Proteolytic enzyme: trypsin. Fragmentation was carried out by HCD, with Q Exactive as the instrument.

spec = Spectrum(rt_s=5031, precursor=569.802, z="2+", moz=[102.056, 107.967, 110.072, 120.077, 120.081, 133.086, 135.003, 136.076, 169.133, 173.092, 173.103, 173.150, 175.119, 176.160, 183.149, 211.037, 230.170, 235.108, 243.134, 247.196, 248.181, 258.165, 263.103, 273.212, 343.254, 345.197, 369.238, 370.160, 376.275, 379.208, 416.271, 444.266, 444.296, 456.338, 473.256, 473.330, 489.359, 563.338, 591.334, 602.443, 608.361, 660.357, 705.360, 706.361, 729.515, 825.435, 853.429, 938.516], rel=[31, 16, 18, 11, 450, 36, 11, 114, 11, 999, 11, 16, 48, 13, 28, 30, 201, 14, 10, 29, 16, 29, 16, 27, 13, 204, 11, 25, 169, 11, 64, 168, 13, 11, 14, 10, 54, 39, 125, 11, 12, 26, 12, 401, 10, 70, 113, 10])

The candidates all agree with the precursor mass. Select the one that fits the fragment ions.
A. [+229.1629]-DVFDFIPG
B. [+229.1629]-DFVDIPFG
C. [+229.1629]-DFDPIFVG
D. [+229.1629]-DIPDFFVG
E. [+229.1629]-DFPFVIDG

Selected: A, [+229.1629]-DVFDFIPG.

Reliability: secure, 98%
Labelled peaks:
immonium F	120.08
y2	173.09
cleaved tag	230.17
int. FD-CO	235.11
int. FD	263.10
b1	345.20
a2	416.27
b2	444.27
a3	563.34
b3	591.33
b4	706.36
a5	825.44
b5	853.43